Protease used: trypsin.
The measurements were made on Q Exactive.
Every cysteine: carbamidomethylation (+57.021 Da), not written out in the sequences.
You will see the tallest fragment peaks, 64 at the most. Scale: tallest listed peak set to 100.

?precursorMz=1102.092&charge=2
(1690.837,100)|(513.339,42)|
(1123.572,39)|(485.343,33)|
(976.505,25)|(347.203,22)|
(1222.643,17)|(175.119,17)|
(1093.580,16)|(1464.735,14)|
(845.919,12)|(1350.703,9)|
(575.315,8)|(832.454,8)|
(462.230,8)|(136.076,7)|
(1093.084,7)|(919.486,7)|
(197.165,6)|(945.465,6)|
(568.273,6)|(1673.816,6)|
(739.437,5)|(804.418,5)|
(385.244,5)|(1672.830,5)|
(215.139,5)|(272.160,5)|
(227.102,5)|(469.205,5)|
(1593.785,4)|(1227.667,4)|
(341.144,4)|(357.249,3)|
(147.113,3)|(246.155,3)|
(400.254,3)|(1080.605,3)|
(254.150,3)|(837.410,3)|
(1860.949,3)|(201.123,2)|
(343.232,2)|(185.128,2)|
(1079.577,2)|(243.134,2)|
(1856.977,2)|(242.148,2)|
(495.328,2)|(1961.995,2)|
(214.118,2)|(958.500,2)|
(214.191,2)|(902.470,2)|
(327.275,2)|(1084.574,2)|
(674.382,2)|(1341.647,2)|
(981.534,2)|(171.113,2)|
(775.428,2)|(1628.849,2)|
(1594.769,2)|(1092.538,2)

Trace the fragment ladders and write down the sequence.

For the precursor at m/z 1102.092 in charge state 2+, the neutral mass is 2202.169 Da.

y series | from C-terminus | start H2O + H+ (19.018):
y1 175.119: +156.101 = R
y2 246.155: +71.036 = A
y3 347.203: +101.048 = T
y4 462.230: +115.027 = D
y5 575.315: +113.085 = L/I
y6 674.382: +99.067 = V
y7 775.428: +101.046 = T
y8 832.454: +57.026 = G
y9 919.486: +87.032 = S
y10 976.505: +57.019 = G
y11 1123.572: +147.067 = F
y12 1222.643: +99.071 = V
y13 1350.703: +128.060 = Q
y14 1464.735: +114.032 = N
y15 1593.785: +129.050 = E
y16 1690.837: +97.052 = P
y18 1860.949: +170.112 = a gap (could be A + V, or G + L/I, in either order)
y19 1961.995: +101.046 = T
Gap from the last y ion to MH+: 241.18 = a gap (could be K + L/I, in either order)

b-ion ladder, read starting at the N-terminus, from a single proton (1.007):
b? 343.232: +342.225 = a gap (residues unknown)
b? 400.254: +57.022 = G
b? 513.339: +113.085 = L/I
b? 739.437: +226.098 = a gap (could be E + P, in either order)
b? 981.534: +242.097 = a gap (could be N + Q, in either order)
b? 1080.605: +99.071 = V
b? 1227.667: +147.062 = F
b? 1628.849: +401.182 = a gap (residues unknown)
b? 1856.977: +228.128 = a gap (could be D + L/I, or E + V, in either order)
Last b ion to whole peptide (MH+, less water): 328.19 = a gap (residues unknown)

Partial sequence: [241.18 Da]TGLPENQVFGSGTVLDTAR. Any L could be I.

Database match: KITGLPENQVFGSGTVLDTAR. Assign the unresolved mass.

The gap of 241.18 is KI, calculated 241.179.
The whole peptide comes to 2202.164 Da, against 2202.169 measured.

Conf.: high
What each peak is:
- 171.113: internal GL
- 175.119: y1
- 201.123: internal TV
- 214.191: a2
- 215.139: internal IT
- 227.102: internal PE
- 246.155: y2
- 254.150: internal ITG-H2O
- 272.160: internal ITG
- 341.144: internal PEN
- 343.232: b3
- 347.203: y3
- 385.244: internal ITGL
- 400.254: b4
- 462.230: y4
- 469.205: internal PENQ
- 485.343: a5
- 495.328: b5-H2O
- 513.339: b5
- 568.273: internal PENQV
- 575.315: y5
- 674.382: y6
- 739.437: b7
- 775.428: y7
- 832.454: y8
- 837.410: y16-NH3 2+
- 845.919: y16 2+
- 902.470: y17 2+
- 919.486: y9
- 958.500: y10-H2O
- 976.505: y10
- 981.534: b9
- 1080.605: b10
- 1093.084: p-H2O 2+
- 1093.580: p-NH3 2+
- 1123.572: y11
- 1222.643: y12
- 1227.667: b11
- 1350.703: y13
- 1464.735: y14
- 1593.785: y15
- 1628.849: b16
- 1672.830: y16-H2O
- 1673.816: y16-NH3
- 1690.837: y16
- 1856.977: b18
- 1860.949: y18
- 1961.995: y19